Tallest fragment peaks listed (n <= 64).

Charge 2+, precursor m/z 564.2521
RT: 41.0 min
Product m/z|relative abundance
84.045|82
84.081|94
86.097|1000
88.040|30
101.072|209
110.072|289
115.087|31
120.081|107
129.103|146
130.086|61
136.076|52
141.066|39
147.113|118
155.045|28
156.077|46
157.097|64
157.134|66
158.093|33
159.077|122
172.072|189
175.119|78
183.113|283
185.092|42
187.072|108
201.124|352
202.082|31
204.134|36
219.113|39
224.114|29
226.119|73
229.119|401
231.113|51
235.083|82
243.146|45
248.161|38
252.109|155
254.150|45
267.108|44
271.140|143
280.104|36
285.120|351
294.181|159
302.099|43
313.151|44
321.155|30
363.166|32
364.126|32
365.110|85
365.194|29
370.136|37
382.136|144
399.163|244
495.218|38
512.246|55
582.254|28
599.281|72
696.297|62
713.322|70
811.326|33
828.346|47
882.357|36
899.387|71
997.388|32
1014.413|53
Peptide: LDADNSINHE
Reliability: 0.65
Runners-up: IDADNSINHE, 0.35
Measured neutral mass: 1126.490 Da
Peak assignments (first sequence):
84.05	E-H2O immonium
86.10	L/I immonium
88.04	D immonium
110.07	H immonium
159.08	internal-DA-CO
187.07	internal-DA
201.12	a2
202.08	internal-NS
224.11	internal-NH-CO
229.12	b2
252.11	internal-NH
267.11	y2-H2O
285.12	y2
302.10	internal-DAD
365.19	internal-INH
382.14	y3-NH3
399.16	y3
495.22	y4-NH3
512.25	y4
582.25	y5-NH3
599.28	y5
696.30	y6-NH3
713.32	y6
811.33	y7-NH3
828.35	y7
882.36	y8-NH3
899.39	y8
997.39	y9-NH3
1014.41	y9

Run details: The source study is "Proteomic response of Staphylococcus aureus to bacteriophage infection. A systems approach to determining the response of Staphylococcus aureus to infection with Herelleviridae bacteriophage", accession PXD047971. Sample species: Staphylococcus aureus. Conditions of this sample: strain: SA191REV (sequence type 239); material: cells; medium: LB. Proteins were digested with trypsin. Recorded on Q Exactive HF.